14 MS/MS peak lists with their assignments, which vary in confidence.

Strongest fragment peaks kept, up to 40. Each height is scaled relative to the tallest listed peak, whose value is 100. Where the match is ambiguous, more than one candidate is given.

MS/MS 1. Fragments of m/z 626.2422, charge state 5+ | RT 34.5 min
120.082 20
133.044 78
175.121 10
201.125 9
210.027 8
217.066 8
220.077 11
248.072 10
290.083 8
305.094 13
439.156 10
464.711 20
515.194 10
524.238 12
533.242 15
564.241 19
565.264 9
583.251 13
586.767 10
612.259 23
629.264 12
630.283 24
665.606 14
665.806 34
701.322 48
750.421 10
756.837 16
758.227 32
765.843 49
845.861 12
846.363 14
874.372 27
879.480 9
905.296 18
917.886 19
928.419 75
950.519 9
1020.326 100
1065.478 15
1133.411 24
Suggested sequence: C(pyrocam)TTC(cam)HDFDLC(cam)SGC(cam)EAAGHHPEHC(cam)MVR
P(correct): 70%
Alternative assignments: none found
Measured neutral mass: 3126.175 Da
Peak annotations: 120.08 = Imm-F; 133.04 = Imm-C(cam); 175.12 = y1; 217.07 = a2; 220.08 = int. C(cam)S-CO; 248.07 = int. C(cam)S; 290.08 = int. C(cam)E; 305.09 = int. C(cam)SG; 464.71 = y7^2; 515.19 = int. HDFD; 524.24 = y8-H2O^2; 533.24 = y8^2; 564.24 = y14^3; 565.26 = y4; 583.25 = y15^3; 612.26 = y16^3; 630.28 = y10^2; 665.61 = y17^3; 665.81 = y11^2; 701.32 = y12^2; 756.84 = y13-H2O^2; 758.23 = b6; 765.84 = y13^2; 845.86 = y14^2; 846.36 = y14^2 13C; 874.37 = y15^2; 905.30 = b7; 917.89 = y16^2; 928.42 = y7; 1020.33 = b8; 1065.48 = y8; 1133.41 = b9

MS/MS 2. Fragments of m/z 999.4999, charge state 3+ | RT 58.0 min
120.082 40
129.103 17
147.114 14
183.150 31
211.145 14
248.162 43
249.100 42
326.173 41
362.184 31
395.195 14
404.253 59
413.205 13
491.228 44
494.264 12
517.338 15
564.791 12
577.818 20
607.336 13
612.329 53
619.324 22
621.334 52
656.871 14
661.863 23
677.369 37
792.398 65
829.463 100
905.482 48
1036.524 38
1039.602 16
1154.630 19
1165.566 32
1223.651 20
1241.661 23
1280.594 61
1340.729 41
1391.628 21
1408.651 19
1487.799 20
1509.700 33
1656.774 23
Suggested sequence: (pyro)-EHLEKPIPIDSVFTQDEMIDC(cam)IGVTK
P(correct): 45%
Alternative assignments: none found
Measured neutral mass: 2995.478 Da
Peak annotations: 120.08 = Imm-F; 129.10 = y1-H2O; 147.11 = y1; 183.15 = int. PI-CO; 211.15 = int. PI; 248.16 = y2; 249.10 = b2; 326.17 = int. PID; 362.18 = b3; 404.25 = y4; 413.21 = int. PIDS; 491.23 = b4; 517.34 = y5; 577.82 = b10^2; 612.33 = b11-H2O^2; 619.32 = b5; 621.33 = b11^2; 661.86 = b12-H2O^2; 677.37 = y6; 792.40 = y7; 829.46 = b7; 905.48 = y8; 1036.52 = y9; 1039.60 = b9; 1154.63 = b10; 1165.57 = y10; 1223.65 = b11-H2O; 1241.66 = b11; 1280.59 = y11; 1340.73 = b12; 1391.63 = y12-NH3; 1408.65 = y12; 1487.80 = b13; 1509.70 = y13; 1656.77 = y14

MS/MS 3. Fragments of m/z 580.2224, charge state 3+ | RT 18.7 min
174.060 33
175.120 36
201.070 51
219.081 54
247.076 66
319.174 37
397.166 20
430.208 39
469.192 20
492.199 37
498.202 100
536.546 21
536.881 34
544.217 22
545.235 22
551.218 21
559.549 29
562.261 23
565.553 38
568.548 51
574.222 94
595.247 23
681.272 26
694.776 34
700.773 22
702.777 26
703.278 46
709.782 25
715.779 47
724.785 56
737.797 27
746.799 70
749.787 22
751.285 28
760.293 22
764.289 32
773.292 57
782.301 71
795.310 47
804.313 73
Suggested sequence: MDSSEVSSNTTNEGSR plus a calcium ion in place of two protons (+37.947 Da), site not determined
P(correct): 40%
Alternative assignments: none found
Measured neutral mass: 1737.645 Da
Peak annotations: 175.12 = y1; 219.08 = a2; 247.08 = b2; 319.17 = y3; 430.21 = y4-H2O; 469.19 = y13^3; 498.20 = y14^3; 536.55 = y15^3; 536.88 = y15^3 13C; 545.24 = y5-NH3; 562.26 = y5; 574.22 = parent-H2O^3; 694.78 = y13-NH3^2; 703.28 = y13^2; 737.80 = y14-H2O^2; 746.80 = y14^2; 795.31 = y15-H2O^2; 804.31 = y15^2

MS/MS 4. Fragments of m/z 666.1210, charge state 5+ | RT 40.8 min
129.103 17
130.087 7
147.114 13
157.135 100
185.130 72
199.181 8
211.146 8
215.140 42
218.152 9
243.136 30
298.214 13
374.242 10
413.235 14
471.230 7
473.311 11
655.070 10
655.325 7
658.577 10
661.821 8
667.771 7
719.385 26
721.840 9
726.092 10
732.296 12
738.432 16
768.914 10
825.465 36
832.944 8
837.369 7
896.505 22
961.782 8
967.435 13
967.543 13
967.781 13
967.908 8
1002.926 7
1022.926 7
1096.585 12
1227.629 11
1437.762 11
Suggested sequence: ALLESGANVEDHNEN(deam)GHTPLMEAASAGHVGVAK
P(correct): 60%
Alternative assignments: ALLESGAN(deam)VEDHNENGHTPLMEAASAGHVGVAK (10%); ALLESGANVEDHN(deam)ENGHTPLMEAASAGHVGVAK (10%)
The doubt is over which residue is modified.
Measured neutral mass: 3325.569 Da
Peak annotations (top candidate): 129.10 = y1-H2O; 130.09 = y1-NH3; 147.11 = y1; 157.14 = a2; 185.13 = b2; 211.15 = int. PL; 215.14 = int. LE-CO; 218.15 = y2; 243.14 = int. LE; 298.21 = b3; 374.24 = y4; 413.24 = y9^2; 471.23 = int. PLME; 473.31 = y5; 719.39 = y15^2; 738.43 = y8; 825.47 = y9; 896.51 = y10; 967.54 = y11; 1096.59 = y12; 1227.63 = y13; 1437.76 = y15

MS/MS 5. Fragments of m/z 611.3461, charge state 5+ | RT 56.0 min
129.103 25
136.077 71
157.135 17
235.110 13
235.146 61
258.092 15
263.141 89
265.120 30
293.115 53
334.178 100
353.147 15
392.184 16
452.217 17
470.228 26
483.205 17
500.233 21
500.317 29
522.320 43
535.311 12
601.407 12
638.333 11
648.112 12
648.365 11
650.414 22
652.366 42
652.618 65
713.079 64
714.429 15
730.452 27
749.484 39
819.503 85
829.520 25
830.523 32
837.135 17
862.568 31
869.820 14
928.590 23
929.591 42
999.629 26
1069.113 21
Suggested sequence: VYALPNGTVPC(cam)NKPLSDLIHLVKPHIR at M+1
P(correct): 85%
Alternative assignments: none found
Modified residues: carbamidomethylation on C11
Theoretical neutral mass: 3050.6852 Da
Measured neutral mass: 3051.694 Da (M+1 peak)
Peak annotations: 136.08 = Imm-Y; 235.11 = int. YA; 235.15 = a2; 258.09 = int. PC(cam); 263.14 = b2; 334.18 = b3; 500.23 = int. PC(cam)NK; 500.32 = y8^2; 522.32 = y4; 650.41 = y5; 713.08 = y18^3; 714.43 = y12^2; 749.48 = y6; 819.50 = y14^2; 862.57 = y7; 999.63 = y8; 1069.11 = y18^2

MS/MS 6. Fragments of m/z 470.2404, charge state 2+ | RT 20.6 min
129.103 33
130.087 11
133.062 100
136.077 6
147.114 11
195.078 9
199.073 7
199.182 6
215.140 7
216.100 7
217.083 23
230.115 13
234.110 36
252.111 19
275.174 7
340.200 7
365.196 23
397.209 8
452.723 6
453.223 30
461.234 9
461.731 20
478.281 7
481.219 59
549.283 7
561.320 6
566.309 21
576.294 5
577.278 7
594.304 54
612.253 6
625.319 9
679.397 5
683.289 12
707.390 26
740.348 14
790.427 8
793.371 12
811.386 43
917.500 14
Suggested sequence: KADIDLDK + a sodium ion in place of a proton (+21.982 Da) (site open)
P(correct): 90%
Alternative assignments: none found
Measured neutral mass: 938.466 Da
Peak annotations: 129.10 = y1-H2O; 130.09 = y1-NH3; 147.11 = y1; 397.21 = y3; 461.23 = parent-H2O^2; 461.73 = parent-NH3^2; 625.32 = y5; 740.35 = y6; 793.37 = b7; 811.39 = y7

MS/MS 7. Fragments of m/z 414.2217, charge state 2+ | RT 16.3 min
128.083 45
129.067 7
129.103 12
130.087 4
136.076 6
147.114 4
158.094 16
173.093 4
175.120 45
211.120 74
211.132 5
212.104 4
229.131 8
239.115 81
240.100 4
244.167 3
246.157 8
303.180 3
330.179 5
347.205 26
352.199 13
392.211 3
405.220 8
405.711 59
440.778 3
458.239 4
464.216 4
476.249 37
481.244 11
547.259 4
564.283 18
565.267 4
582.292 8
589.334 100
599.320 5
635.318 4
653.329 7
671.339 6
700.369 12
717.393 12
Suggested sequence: QQLQ(-nh3)TAR
P(correct): 65%
Alternative assignments: none found
Measured neutral mass: 826.429 Da
Peak annotations: 158.09 = y1-NH3; 173.09 = int. TA; 175.12 = y1; 229.13 = a2; 239.12 = b2-H2O; 240.10 = b2-NH3; 246.16 = y2; 330.18 = y3-NH3; 347.21 = y3; 352.20 = b3-H2O; 405.22 = parent-H2O^2; 405.71 = parent-NH3^2; 458.24 = y4; 464.22 = b4-NH3; 481.24 = b4; 564.28 = b5-H2O; 565.27 = b5-NH3; 582.29 = b5; 635.32 = b6-H2O; 653.33 = b6

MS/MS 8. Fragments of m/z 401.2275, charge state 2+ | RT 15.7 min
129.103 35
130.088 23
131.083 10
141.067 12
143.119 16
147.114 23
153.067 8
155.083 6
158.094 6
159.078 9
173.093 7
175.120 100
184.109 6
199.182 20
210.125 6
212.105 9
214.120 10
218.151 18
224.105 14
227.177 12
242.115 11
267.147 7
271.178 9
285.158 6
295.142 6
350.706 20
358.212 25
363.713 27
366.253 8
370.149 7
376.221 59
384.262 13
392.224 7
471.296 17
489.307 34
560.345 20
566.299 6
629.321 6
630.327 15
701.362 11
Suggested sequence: GTT(-h2o)AIGTAK
P(correct): 65%
Alternative assignments: GT(-h2o)TAIGTAK (25%)
The doubt is over which residue is modified.
Measured neutral mass: 800.440 Da
Peak annotations (top candidate): 129.10 = y1-H2O; 130.09 = y1-NH3; 131.08 = a2; 141.07 = b2-H2O; 147.11 = y1; 155.08 = int. T(-h2o)A; 159.08 = b2; 173.09 = int. TA; 214.12 = a3; 218.15 = y2; 224.11 = b3-H2O; 242.12 = b3; 295.14 = b4-H2O; 358.21 = y4-H2O; 363.71 = y8-H2O^2; 376.22 = y4; 392.22 = parent-H2O^2; 471.30 = y5-H2O; 489.31 = y5; 560.35 = y6; 566.30 = b7-H2O

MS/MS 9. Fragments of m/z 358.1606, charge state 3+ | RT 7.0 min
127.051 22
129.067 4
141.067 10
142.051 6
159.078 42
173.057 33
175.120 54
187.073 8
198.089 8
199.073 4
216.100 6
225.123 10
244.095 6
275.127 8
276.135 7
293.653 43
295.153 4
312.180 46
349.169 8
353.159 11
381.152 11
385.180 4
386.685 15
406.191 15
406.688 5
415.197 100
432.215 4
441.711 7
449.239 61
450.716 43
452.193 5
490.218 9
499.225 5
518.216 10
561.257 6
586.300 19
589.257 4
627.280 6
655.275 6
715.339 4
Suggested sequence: GN(deam)AGGEHHHR
P(correct): 98%
Alternative assignments: none found
Modified residues: deamidation on N2
Theoretical neutral mass: 1071.4595 Da
Error: +0.5 ppm
Measured neutral mass: 1071.460 Da
Peak annotations: 129.07 = int. AG; 159.08 = int. N(deam)A-CO; 173.06 = b2; 175.12 = y1; 187.07 = int. N(deam)A; 216.10 = a3; 225.12 = y3^2; 244.10 = b3; 275.13 = int. HH; 293.65 = y4^2; 295.15 = y2-NH3; 312.18 = y2; 349.17 = y5-H2O^2; 381.15 = b8^2; 386.69 = y6^2; 406.19 = y7-H2O^2; 406.69 = y7-NH3^2; 415.20 = y7^2; 432.22 = y3-NH3; 441.71 = y8-H2O^2; 449.24 = y3; 450.72 = y8^2; 499.23 = y9-H2O^2; 586.30 = y4; 715.34 = y5

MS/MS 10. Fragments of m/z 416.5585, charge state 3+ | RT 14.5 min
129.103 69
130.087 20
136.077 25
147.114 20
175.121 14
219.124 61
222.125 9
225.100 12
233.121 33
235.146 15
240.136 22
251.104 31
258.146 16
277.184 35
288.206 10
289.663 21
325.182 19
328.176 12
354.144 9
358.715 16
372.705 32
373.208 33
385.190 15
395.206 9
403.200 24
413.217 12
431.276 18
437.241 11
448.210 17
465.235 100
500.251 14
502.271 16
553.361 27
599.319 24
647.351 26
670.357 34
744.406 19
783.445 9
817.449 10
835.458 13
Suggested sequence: (carb)-RQHLAVSHEK
P(correct): 85%
Alternative assignments: none found
Modified residues: carbamylation on the N-terminus
Theoretical neutral mass: 1246.6531 Da
Error: +0.5 ppm
Measured neutral mass: 1246.654 Da
Peak annotations: 129.10 = y1-H2O; 130.09 = y1-NH3; 147.11 = y1; 225.10 = int. SH; 233.12 = b3^2; 258.15 = y2-H2O; 289.66 = b4^2; 325.18 = b5^2; 328.18 = b2; 354.14 = int. SHE; 395.21 = y3-H2O; 413.22 = y3; 437.24 = a3; 448.21 = b3-NH3; 465.24 = b3; 500.25 = y4; 599.32 = y5; 670.36 = y6; 783.45 = y7; 817.45 = b7-H2O; 835.46 = b7

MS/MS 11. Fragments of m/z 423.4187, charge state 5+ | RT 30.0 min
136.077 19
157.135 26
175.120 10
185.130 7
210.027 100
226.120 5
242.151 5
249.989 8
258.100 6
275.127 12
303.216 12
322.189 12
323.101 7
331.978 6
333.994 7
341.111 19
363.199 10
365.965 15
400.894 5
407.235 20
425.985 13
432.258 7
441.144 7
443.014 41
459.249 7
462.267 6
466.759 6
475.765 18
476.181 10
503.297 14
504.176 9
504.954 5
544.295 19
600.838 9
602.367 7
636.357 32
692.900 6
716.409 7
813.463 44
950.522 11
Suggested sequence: DQN(-nh3)YPGAIAIHHPNVAEKR
P(correct): 45%
Alternative assignments: DQ(-nh3)NYPGAIAIHHPNVAEKR (25%)
The doubt is over which residue is modified.
Measured neutral mass: 2112.057 Da
Peak annotations (top candidate): 136.08 = Imm-Y; 157.14 = int. AI-CO; 175.12 = y1; 185.13 = int. AI; 226.12 = int. PGA; 242.15 = int. GAI; 275.13 = int. HH; 303.22 = y2; 322.19 = int. AIH; 323.10 = b3-H2O; 341.11 = b3; 363.20 = y9^3; 400.89 = y10^3; 407.24 = y7^2; 432.26 = y3; 459.25 = int. AIHH; 462.27 = y12^3; 466.76 = y8-H2O^2; 475.77 = y8^2; 476.18 = a4; 503.30 = y4; 504.18 = b4; 504.95 = y14^3; 544.30 = y9^2; 600.84 = y10^2; 602.37 = y5; 636.36 = y11^2; 692.90 = y12^2; 716.41 = y6; 813.46 = y7; 950.52 = y8

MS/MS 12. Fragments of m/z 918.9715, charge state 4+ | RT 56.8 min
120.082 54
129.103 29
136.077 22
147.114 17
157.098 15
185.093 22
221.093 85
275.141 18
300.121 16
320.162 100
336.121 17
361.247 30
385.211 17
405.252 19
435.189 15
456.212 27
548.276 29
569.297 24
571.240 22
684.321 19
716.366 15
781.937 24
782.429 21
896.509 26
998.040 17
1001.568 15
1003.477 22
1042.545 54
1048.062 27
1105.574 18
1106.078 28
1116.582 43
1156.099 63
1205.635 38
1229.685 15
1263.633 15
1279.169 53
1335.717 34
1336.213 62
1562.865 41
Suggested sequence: YGVIDPSN(deam)GVIFVTDTSDTKPVHIDENNGLITIK
P(correct): 85%
Alternative assignments: none found
Modified residues: deamidation on N8
Theoretical neutral mass: 3671.8570 Da
Error: -0.0 ppm
Measured neutral mass: 3671.857 Da
Peak annotations: 120.08 = Imm-F; 129.10 = y1-H2O; 136.08 = Imm-Y; 147.11 = y1; 157.10 = int. GV; 185.09 = int. PS; 221.09 = b2; 300.12 = int. DPS; 320.16 = b3; 361.25 = y3; 385.21 = int. GVID; 456.21 = int. PSN(deam)GV; 548.28 = b5; 569.30 = int. PSN(deam)GVI; 781.94 = y14^2; 896.51 = y16^2; 1001.57 = y9; 1003.48 = b10; 1042.55 = y29^3; 1048.06 = y19^2; 1105.57 = y20^2; 1106.08 = y20^2 13C; 1156.10 = y21^2; 1205.64 = y22^2; 1229.69 = y11; 1263.63 = b12; 1335.72 = y24^2; 1336.21 = y24^2 13C; 1562.87 = y14

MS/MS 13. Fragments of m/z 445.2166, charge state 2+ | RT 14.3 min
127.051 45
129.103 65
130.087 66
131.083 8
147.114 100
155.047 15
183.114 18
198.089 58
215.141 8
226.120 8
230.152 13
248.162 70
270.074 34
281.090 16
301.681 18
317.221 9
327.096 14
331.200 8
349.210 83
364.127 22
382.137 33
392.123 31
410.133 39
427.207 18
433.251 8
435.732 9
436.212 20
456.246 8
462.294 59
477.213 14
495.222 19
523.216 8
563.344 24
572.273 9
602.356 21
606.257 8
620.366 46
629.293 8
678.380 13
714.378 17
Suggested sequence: D(-h2o)GDGTITTK
P(correct): 75%
Alternative assignments: DGD(-h2o)GTITTK (10%)
The doubt is over which residue is modified.
Measured neutral mass: 888.419 Da
Peak annotations (top candidate): 127.05 = a2; 129.10 = y1-H2O; 130.09 = y1-NH3; 147.11 = y1; 155.05 = b2; 215.14 = int. TI; 230.15 = y2-H2O; 248.16 = y2; 270.07 = b3; 301.68 = y6-H2O^2; 327.10 = b4; 331.20 = y3-H2O; 349.21 = y3; 410.13 = b5-H2O; 436.21 = parent-H2O^2; 462.29 = y4; 523.22 = b6-H2O; 563.34 = y5; 602.36 = y6-H2O; 620.37 = y6

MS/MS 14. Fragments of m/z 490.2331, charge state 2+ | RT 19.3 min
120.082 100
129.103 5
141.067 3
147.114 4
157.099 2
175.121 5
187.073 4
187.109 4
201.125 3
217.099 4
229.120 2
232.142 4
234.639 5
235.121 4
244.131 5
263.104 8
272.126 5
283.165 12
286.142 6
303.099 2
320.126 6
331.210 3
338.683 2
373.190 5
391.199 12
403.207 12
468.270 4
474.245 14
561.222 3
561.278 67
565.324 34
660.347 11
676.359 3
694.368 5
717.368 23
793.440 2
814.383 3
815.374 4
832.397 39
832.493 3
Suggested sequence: FN(deam)GVSAGNGR
P(correct): 99%
Alternative assignments: none found
Modified residues: deamidation on N2
Theoretical neutral mass: 978.4519 Da
Error: -0.3 ppm
Measured neutral mass: 978.452 Da
Peak annotations: 120.08 = Imm-F; 129.10 = int. GV-CO; 157.10 = int. GV; 175.12 = y1; 187.11 = int. VS; 232.14 = y2; 244.13 = int. GVS; 263.10 = b2; 272.13 = int. N(deam)GV; 303.10 = b3-NH3; 320.13 = b3; 403.21 = y4; 474.25 = y5; 561.28 = y6; 660.35 = y7; 717.37 = y8; 814.38 = y9-H2O; 815.37 = y9-NH3; 832.40 = y9

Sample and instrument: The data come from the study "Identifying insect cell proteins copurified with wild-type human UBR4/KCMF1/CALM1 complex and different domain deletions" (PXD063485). The analysed material came from Trichoplusia ni. Protease used: trypsin. The peptide ions were fragmented by HCD; the mass spectrometer was Orbitrap Exploris 480.